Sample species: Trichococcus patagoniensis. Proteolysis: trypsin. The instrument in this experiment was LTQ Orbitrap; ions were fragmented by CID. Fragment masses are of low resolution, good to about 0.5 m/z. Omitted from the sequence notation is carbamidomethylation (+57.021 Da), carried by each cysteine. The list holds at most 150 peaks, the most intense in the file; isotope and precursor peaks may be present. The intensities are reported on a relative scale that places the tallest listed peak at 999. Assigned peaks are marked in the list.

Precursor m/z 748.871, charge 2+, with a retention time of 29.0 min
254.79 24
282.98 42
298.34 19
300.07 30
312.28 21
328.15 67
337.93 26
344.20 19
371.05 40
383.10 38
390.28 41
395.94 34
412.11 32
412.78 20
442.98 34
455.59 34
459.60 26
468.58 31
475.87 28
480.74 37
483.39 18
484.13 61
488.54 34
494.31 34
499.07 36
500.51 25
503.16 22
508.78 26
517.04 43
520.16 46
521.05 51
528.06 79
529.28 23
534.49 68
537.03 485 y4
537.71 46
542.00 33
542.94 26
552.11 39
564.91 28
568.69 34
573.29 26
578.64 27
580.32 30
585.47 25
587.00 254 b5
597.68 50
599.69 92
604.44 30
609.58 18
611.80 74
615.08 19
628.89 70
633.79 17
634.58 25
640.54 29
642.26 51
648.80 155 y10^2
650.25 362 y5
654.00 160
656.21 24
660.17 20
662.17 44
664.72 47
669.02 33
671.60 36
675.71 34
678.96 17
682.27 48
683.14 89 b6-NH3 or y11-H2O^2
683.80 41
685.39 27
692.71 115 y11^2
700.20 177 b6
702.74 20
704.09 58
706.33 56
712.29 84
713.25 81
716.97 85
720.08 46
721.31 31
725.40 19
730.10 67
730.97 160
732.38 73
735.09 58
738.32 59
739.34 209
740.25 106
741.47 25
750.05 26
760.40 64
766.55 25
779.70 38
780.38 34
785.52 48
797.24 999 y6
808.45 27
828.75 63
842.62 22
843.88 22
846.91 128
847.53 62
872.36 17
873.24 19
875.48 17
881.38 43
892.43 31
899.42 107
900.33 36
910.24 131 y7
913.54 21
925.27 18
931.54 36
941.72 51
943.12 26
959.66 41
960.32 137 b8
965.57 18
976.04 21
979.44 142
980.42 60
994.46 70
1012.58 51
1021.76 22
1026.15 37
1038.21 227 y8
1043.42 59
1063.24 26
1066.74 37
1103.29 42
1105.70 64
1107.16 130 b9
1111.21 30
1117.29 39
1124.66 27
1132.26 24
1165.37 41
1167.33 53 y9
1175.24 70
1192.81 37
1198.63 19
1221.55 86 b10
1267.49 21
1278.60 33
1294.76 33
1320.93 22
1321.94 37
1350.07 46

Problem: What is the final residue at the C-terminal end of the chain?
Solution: It is lysine (K).

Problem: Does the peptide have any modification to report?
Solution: Yes, oxidation on M9.

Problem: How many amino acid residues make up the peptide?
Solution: Residue count: 12.

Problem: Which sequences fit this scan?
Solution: LSEEQIFIM[+15.9949]NEK (confidence 0.99)

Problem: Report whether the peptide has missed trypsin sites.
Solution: None were missed.

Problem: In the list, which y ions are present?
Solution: y4, y5, y6, y7, y8, y9, y10 and y11.